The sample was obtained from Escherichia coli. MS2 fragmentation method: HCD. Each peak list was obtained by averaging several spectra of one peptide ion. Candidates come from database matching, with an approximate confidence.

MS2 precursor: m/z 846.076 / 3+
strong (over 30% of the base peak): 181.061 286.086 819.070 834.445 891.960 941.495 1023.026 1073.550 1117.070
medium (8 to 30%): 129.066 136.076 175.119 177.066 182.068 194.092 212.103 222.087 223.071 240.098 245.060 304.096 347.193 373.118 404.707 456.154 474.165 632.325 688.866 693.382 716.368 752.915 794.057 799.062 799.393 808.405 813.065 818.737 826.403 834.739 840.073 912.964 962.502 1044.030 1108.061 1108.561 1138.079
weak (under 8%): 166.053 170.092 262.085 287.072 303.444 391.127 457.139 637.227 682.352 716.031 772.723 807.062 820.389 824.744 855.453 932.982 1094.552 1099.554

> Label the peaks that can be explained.
175.119 (y1 +R), 693.382 (y5), 347.193 (y5++), 808.405 (y6 +D), 404.707 (y6++), 632.325 (y10++), 688.866 (y11++ +I), 752.915 (y12++ +K), 834.445 (y13++ +Y), 891.960 (y14++ +D), 941.495 (y15++ +V), 1023.026 (y16++ +Y), 1073.550 (y17++ +T), 716.031 (y17+++), 1117.070 (y18++ +S), 794.057 (y19+++ +M(ox)), 304.096 (b2 +(ac)-NM(ox)), 391.127 (b3 +S), 932.982 (y15-NH3++), 1108.061 (y18-H2O++), 1108.561 (y18-NH3++), 240.098 (b2-CH4SO), 286.086 (b2-H2O), 287.072 (b2-NH3), 373.118 (b3-H2O), 474.165 (b4-H2O), 637.227 (b5-H2O), 129.066 (a1), 824.744 (p-CH4SO+++), 840.073 (p-H2O+++), 136.076 (Y immonium), 716.368 (y17+++ isotope)

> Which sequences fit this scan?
{"(ac)-NM(ox)STYVDYKINLLDDNRFTR": "very strong"}